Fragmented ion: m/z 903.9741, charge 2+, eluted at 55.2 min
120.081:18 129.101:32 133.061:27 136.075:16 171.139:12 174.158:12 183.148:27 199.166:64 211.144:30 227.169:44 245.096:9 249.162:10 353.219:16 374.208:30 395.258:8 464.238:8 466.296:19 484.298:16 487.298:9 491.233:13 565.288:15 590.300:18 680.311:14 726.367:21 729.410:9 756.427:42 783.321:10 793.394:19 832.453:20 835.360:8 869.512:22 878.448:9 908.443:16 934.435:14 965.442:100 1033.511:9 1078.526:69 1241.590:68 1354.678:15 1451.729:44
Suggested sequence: LLEPLYIGDIDTTSEK (confidence 0.99)
Bond coverage: 9 of 15 | Neutral mass: 1805.934 Da
Peak annotations:
m/z 129.101: y1-H2O+
m/z 136.075: imm(Y)
m/z 183.148: int PL-CO
m/z 211.144: int PL
m/z 374.208: int PLY
m/z 464.238: y4+
m/z 565.288: y5+
m/z 680.311: y6+
m/z 726.367: y13++
m/z 793.394: y7+
m/z 965.442: y9+
m/z 1078.526: y10+
m/z 1241.590: y11+
m/z 1354.678: y12+
m/z 1451.729: y13+

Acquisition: Enzymatic digestion was performed using trypsin.